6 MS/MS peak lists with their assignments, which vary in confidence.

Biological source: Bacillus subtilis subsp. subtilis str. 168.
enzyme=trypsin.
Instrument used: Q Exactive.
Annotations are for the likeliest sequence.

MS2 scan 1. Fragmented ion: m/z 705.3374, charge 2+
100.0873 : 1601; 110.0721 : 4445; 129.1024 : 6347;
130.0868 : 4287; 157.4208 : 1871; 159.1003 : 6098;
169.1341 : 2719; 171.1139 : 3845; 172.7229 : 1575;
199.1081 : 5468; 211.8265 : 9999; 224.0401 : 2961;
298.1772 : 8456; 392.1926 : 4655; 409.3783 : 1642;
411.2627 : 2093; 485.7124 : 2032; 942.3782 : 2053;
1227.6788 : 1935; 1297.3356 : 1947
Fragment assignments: none made
Matches: not identified

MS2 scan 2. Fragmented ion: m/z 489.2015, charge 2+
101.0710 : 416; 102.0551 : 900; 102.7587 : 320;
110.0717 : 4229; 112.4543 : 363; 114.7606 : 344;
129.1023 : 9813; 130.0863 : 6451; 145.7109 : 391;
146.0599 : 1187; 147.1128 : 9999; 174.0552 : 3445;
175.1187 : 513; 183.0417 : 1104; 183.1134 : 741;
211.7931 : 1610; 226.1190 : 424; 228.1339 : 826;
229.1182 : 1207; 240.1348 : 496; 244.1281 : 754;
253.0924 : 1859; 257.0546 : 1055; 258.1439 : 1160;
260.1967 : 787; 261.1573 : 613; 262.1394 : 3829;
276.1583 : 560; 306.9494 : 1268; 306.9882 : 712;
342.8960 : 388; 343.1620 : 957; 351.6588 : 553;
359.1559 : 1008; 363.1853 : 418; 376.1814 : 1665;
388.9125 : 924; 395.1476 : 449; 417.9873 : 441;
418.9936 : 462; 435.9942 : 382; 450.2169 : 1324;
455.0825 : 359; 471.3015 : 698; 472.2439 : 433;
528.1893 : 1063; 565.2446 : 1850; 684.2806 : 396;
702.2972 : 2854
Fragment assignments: none made
Matches: unassigned

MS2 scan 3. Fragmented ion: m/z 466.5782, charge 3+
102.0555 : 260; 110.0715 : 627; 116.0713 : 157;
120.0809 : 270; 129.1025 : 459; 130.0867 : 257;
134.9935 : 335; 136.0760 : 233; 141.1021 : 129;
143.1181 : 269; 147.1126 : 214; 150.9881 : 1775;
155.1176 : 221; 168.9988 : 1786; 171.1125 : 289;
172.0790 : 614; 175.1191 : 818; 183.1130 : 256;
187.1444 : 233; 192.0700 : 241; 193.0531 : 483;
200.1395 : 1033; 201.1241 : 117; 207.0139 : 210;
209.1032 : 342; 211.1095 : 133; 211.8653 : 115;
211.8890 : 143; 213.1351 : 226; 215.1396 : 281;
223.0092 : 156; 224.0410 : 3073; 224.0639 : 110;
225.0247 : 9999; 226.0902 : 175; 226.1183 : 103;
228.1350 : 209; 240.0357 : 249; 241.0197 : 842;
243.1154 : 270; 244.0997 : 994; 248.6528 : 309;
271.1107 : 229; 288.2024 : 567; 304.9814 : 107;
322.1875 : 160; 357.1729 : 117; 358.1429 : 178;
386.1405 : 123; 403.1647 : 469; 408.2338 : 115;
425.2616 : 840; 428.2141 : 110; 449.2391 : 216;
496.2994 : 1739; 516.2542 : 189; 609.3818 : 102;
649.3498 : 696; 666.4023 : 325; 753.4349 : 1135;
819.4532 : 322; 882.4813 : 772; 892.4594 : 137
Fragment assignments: none made
Matches: unassigned

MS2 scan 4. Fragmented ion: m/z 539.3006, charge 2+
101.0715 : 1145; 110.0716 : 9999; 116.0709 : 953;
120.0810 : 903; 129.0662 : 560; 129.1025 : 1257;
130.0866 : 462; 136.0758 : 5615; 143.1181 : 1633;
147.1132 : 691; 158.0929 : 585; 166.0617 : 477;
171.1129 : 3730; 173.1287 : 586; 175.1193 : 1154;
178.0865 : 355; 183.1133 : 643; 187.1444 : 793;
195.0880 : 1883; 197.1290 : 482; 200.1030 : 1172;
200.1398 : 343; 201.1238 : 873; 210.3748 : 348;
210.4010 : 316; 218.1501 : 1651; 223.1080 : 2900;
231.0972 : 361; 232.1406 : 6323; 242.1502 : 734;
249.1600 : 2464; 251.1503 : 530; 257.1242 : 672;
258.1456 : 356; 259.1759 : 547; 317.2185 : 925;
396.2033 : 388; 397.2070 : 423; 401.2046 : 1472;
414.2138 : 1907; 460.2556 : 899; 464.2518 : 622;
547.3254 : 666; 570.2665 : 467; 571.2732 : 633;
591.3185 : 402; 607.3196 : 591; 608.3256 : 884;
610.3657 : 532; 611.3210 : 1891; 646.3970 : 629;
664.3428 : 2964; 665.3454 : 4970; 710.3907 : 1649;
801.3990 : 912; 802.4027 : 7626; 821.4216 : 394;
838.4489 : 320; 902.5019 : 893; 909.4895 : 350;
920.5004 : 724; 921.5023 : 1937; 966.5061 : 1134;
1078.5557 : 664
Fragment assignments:
y_1	147.1132
y_2	218.1501
y_3	317.2185
y_9	921.5023
y_1-NH3	130.0866
y_2-H2O	200.1398
y_2-NH3	201.1238
a_2	129.1025
imm(Y)	136.0758
Matches: {"GVGVGLYDVAK": 0.80}

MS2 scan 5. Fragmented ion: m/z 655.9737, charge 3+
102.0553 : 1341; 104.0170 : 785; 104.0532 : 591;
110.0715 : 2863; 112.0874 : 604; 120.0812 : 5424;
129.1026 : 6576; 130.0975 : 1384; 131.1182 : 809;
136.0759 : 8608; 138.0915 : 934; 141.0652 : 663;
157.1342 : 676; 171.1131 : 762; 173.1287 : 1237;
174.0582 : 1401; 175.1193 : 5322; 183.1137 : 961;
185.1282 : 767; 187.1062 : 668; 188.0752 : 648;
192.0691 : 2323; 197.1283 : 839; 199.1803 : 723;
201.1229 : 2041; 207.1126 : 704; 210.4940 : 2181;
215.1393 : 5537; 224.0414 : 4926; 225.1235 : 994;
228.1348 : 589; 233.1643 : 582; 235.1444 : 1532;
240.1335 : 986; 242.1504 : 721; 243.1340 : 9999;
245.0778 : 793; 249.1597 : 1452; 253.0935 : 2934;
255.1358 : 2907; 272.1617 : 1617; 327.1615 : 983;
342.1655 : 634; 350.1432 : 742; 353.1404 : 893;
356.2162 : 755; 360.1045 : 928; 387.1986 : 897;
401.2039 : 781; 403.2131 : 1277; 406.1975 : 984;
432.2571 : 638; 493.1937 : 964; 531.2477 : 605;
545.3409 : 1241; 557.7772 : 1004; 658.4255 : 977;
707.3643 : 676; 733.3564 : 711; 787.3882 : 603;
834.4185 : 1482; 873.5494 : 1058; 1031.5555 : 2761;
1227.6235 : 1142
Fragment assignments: none made
Matches: unknown

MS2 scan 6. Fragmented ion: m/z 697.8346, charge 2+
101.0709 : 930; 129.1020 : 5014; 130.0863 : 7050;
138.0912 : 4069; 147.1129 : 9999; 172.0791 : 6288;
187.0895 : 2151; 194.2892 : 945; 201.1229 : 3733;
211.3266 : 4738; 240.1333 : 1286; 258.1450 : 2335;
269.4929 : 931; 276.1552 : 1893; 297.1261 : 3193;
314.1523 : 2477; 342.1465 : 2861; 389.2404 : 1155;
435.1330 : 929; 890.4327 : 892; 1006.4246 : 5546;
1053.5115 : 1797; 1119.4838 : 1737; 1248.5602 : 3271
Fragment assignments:
y_1	147.1129
y_3	389.2404
b_8	1006.4246
b_10	1248.5602
y_1-H2O	129.1020
y_1-NH3	130.0863
imm(Q)	101.0709
Matches: {"KDQPQYMDELK": 0.30, "KDQPQYMDLEK": 0.15}
The peaks leave doubt about the order of one residue pair.